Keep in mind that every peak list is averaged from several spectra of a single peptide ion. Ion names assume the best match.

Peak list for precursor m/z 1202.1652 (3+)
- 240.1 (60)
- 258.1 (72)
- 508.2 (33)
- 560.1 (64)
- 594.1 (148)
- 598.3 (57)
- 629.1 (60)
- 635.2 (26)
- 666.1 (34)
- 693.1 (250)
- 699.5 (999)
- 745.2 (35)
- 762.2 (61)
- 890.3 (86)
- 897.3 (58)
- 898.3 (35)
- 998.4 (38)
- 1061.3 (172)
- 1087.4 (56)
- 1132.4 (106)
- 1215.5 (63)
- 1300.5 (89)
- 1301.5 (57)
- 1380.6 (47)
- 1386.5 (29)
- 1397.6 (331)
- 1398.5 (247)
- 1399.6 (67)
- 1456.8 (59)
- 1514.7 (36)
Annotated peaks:
762.2  y6
890.3  y8
1061.3  y10
1132.4  y11
1300.5  y13
1397.6  y14
699.5  y14²⁺
1456.8  y29²⁺
240.1  b4²⁺
594.1  b5
693.1  b6
1386.5  b28²⁺
258.1  y2-H2O
745.2  y6-NH3
1380.6  y14-NH3
1301.5  y13 isotope
1398.5  y14 isotope
Sequence: M[Oxidation]DTDDVPSDPAAGSDVTMQ[Deamidated]EQPPAAGNGAQDNEEK
Reliability: outside chance, 30%
Other contenders: M[Oxidation]DTDDVPSDPAAGSDVTMQEQ[Deamidated]PPAAGNGAQDNEEK - outside chance, 25%; something else - uncertain, 45%
The peaks do not settle the modification site.

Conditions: In terms of species, the sample is from Zea mays. MS/MS fragmentation: HCD. Low-resolution MS/MS; allow 0.5 m/z on fragment masses.